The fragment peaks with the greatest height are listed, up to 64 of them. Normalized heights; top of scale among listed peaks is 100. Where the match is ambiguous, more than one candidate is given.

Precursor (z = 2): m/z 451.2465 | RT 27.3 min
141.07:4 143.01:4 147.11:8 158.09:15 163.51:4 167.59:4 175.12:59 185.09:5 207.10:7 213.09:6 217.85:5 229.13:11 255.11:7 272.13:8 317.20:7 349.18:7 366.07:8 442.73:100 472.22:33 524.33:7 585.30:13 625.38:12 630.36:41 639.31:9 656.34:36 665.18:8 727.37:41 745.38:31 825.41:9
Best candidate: RDAEIAAR
Match probability: 0.99
Mods: none | Calculated mass: 900.4777 Da | Error: +0.8 ppm | Intensity explained: 81% | Residues whose order the peaks leave open: A3-E4
Assigned peaks: 158.09 (y1-NH3+) | 175.12 (y1+) | 229.13 (y2-NH3+) | 255.11 (b2-NH3+) | 272.13 (b2+) | 317.20 (y3+) | 442.73 (precursor-NH3++) | 472.22 (b4+) | 585.30 (b5+) | 630.36 (y6+) | 639.31 (b6-NH3+) | 656.34 (b6+) | 727.37 (b7+) | 745.38 (y7+)

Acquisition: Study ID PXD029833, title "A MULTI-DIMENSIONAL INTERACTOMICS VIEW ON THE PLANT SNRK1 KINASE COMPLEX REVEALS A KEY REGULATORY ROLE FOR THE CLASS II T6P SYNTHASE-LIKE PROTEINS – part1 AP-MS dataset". Species of origin: Arabidopsis thaliana. The proteins were cleaved with trypsin.